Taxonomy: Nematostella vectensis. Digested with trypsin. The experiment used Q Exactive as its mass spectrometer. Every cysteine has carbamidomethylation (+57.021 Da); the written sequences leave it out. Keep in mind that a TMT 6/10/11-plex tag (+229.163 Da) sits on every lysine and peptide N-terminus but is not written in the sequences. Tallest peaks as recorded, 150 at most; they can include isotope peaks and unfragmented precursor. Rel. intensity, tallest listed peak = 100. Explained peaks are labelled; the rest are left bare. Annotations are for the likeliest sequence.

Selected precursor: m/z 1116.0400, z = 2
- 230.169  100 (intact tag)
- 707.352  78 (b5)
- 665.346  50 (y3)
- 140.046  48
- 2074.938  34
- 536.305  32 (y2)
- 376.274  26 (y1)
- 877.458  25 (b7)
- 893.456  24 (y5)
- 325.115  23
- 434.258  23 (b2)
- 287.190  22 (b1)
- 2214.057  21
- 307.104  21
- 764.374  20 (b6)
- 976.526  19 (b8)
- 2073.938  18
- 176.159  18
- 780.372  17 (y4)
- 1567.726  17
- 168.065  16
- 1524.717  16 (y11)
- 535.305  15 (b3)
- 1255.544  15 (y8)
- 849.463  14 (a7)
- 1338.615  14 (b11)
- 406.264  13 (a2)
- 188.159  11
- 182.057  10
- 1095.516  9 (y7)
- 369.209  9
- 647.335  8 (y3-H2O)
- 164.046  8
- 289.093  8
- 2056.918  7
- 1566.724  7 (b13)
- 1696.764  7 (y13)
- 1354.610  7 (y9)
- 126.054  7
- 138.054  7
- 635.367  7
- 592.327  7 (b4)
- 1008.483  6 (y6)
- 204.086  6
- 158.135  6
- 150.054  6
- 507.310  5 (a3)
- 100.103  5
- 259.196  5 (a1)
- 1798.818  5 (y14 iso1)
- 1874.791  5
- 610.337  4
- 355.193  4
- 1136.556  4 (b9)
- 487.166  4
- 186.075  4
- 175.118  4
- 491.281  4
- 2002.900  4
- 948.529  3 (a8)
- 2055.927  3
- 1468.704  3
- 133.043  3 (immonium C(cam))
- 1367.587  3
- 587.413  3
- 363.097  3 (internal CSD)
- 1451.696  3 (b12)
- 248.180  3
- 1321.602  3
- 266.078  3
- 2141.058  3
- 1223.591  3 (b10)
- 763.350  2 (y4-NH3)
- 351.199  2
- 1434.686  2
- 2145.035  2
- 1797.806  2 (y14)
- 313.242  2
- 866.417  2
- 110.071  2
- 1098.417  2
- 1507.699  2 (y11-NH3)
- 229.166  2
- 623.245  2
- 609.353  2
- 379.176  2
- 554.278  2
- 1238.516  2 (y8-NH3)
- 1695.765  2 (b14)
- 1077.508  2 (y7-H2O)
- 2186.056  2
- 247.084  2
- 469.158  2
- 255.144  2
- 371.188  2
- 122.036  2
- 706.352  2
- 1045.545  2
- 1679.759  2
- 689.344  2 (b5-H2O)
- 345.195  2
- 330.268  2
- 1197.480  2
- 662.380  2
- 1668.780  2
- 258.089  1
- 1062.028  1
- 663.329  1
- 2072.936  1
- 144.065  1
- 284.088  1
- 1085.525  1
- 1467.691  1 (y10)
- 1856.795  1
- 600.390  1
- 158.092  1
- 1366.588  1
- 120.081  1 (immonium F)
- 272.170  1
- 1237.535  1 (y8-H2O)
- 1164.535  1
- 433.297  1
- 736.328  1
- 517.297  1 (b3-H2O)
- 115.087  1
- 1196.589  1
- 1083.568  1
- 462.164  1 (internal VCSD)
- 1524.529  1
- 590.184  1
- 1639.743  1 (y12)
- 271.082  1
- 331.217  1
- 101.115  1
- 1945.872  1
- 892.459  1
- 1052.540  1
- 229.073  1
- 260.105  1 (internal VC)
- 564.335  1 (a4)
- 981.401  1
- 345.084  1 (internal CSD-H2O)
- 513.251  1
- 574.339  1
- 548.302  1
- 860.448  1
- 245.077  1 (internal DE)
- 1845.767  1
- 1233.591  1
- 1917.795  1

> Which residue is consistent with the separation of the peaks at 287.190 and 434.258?
The distance between the peaks is 147.068, which fits the residue mass of phenylalanine (F), 147.068.

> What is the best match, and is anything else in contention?
GFTGDGLVCSDIDECK
Probability correct: 0.99